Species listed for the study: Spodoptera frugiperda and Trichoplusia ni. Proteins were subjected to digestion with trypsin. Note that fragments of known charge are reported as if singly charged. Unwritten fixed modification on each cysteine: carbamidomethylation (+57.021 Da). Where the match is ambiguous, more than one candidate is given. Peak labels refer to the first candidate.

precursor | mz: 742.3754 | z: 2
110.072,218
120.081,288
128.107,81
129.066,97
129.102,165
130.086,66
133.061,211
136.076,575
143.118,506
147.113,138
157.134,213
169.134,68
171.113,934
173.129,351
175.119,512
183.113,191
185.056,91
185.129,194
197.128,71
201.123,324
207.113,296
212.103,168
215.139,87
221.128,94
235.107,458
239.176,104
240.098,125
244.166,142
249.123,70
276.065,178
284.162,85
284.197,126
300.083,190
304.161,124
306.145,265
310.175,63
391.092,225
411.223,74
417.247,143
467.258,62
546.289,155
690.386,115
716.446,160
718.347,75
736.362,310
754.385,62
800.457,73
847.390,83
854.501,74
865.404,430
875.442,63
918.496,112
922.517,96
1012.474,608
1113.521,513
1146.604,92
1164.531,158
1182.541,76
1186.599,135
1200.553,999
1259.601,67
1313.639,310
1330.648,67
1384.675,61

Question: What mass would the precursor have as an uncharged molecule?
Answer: 1482.736 Da, where the mass equals 2 times (m/z − 1.00728).

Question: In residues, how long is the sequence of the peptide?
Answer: Number of residues: 12.

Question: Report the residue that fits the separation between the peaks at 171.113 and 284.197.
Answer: The separation is 113.084, consistent with leucine or isoleucine (L/I) at residue mass 113.084.

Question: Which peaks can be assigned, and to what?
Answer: {"immonium F": 120.08, "a2": 143.12, "int. AL-CO": 157.13, "b2": 171.11, "int. LS-CO": 173.13, "y1": 175.12, "int. LS-H2O": 183.11, "int. AL": 185.13, "int. LS": 201.12, "int. TF-CO": 221.13, "int. TF": 249.12, "b3": 284.20, "y2": 304.16, "y3": 417.25, "y4": 546.29, "y5-H2O": 718.35, "y5": 736.36, "y6-H2O": 847.39, "y6": 865.40, "y7": 1012.47, "y8": 1113.52, "y9-H2O": 1182.54, "y9": 1200.55, "y10": 1313.64, "y11": 1384.68}

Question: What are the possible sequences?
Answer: VALSTFEW[+3.9949]EIER
Probability: 90%